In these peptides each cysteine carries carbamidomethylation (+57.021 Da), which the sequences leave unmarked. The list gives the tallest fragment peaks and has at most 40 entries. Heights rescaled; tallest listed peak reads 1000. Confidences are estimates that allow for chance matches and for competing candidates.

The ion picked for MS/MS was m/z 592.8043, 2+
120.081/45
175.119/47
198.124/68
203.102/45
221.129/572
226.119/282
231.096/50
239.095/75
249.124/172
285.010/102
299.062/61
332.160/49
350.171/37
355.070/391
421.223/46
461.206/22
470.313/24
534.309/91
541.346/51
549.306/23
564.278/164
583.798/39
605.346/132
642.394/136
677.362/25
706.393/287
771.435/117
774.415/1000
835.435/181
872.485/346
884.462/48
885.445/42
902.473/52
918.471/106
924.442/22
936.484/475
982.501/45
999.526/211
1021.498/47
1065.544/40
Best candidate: TFTETAIM[+15.9949]VR (high)
Elemental formula: C51H85N13O17S | Theoretical neutral mass: 1183.5907 Da | Protein: Small ribosomal subunit protein mS29 (LOC113496668, A0A7E5VUE2) | Protein positions: 64-73
What each peak is:
- 175.12: y1
- 421.22: y3
- 534.31: y4
- 605.35: y5
- 706.39: y6
- 835.44: y7
- 936.48: y8
- 249.12: b2
- 350.17: b3
- 470.31: y4-CH4SO
- 541.35: y5-CH4SO
- 642.39: y6-CH4SO
- 771.44: y7-CH4SO
- 872.49: y8-CH4SO
- 918.47: y8-H2O
- 1065.54: y9-H2O
- 332.16: b3-H2O
- 461.21: b4-H2O
- 221.13: a2
- 583.80: precursor-H2O++
- 203.10: internal TE-CO
- 231.10: internal TE
- 120.08: imm. F

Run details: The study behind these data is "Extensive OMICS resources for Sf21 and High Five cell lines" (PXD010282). Species listed for the study: Spodoptera frugiperda and Trichoplusia ni. Enzymatic digestion was performed using trypsin. Processing: isotope clusters collapsed and converted to charge 1; other peaks left as measured.